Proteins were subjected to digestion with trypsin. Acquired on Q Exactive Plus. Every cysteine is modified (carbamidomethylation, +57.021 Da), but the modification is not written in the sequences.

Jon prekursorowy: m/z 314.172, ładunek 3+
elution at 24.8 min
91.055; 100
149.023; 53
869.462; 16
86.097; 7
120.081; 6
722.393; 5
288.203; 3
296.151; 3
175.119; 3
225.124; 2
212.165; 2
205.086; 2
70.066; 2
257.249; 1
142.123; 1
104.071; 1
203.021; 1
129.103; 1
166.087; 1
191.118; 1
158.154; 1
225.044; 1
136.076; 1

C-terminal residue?
Arginine (R).

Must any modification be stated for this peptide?
No, nothing to report.

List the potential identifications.
AFRDYLR [highly likely, 95%]

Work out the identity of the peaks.
imm. L/I = 86.097 | imm. F = 120.081 | imm. Y = 136.076 | y(1) = 175.119 | a(2) = 191.118 | y(2) = 288.203 | y(5) = 722.393 | y(6) = 869.462

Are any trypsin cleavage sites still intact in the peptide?
The number of missed sites is 1: after R3.

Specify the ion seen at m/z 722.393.
The peak at m/z 722.393 is y(5): the last 5 residues (RDYLR), charge 1+.

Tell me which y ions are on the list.
y1, y2, y5 and y6.